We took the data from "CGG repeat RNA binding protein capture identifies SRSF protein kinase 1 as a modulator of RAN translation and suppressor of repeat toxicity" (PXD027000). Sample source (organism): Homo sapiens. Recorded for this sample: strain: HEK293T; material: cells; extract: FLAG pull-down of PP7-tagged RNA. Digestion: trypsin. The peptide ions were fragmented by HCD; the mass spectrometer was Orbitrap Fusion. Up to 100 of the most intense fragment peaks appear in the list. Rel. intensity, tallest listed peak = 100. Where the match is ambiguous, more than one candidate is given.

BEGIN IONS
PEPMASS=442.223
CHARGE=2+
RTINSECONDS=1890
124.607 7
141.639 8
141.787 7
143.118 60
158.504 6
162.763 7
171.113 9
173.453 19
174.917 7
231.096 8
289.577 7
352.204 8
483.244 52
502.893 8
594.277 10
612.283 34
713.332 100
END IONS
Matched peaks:
- 143.118: a2
- 171.113: b2
- 231.096: int TE
- 352.204: y3
- 483.244: y4
- 594.277: y5-H2O
- 612.283: y5
- 713.332: y6
Putative peptide: AVTEMNGR(+6) 0.99
Explained intensity: 79%
Observed mass: 882.431 Da
Order not shown by the fragments: A1-V2, N6-R8